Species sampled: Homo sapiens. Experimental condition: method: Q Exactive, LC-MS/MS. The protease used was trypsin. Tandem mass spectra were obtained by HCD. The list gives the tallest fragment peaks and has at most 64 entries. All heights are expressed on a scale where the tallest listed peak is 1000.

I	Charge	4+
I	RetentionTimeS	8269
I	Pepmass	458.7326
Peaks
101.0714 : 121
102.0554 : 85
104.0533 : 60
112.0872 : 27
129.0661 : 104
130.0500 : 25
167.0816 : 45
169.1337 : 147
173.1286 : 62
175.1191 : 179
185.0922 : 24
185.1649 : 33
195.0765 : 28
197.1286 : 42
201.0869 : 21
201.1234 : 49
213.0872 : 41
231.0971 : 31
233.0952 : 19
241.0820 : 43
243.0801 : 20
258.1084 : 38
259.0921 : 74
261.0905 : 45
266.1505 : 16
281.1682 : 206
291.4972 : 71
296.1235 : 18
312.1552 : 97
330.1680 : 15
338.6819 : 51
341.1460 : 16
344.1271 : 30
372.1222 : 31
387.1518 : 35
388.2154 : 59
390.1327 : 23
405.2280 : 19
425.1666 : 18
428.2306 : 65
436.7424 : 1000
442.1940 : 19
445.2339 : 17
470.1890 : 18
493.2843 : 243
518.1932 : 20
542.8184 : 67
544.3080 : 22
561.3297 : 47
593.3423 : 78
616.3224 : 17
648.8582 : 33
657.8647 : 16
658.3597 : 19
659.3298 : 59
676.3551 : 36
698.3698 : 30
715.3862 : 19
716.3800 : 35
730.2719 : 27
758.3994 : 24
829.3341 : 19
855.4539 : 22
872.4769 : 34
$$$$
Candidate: GAEEMETVIPVDVMRR
Chance of being right: 0.99
Other possibilities: none
Modified residues: none
Intensity explained: 90%
Backbone bonds with an ion: 12 of 15
Organism: Homo sapiens
Marked peaks:
101.07,a2
102.06,immonium E
104.05,immonium M
112.09,immonium R-NH3
129.07,b2
169.13,internal PV-CO
173.13,internal TV-CO
175.12,y1
197.13,internal PV
201.09,internal AE
201.12,internal TV
213.09,internal ET-H2O
231.10,internal ET
233.10,internal EM-CO
241.08,internal EE-H2O
243.08,internal EM-H2O
258.11,b3
259.09,internal EE
261.09,internal EM
281.17,y4++
291.50,y7+++
312.16,internal PVD
330.17,y5-NH3++
338.68,y5++
372.12,internal EEM-H2O
387.15,b4
388.22,y6++
390.13,internal EEM
428.23,y7-NH3++
436.74,y7++
445.23,y3-NH3
493.28,y8++
518.19,b5
542.82,y9++
544.31,y4-NH3
561.33,y4
593.34,y10++
648.86,y11-H2O++
657.86,y11++
659.33,y5-NH3
676.36,y5
698.37,internal PVDVMR
730.27,b7-H2O
758.40,y6-NH3
829.33,b8-H2O
855.45,y7-NH3
872.48,y7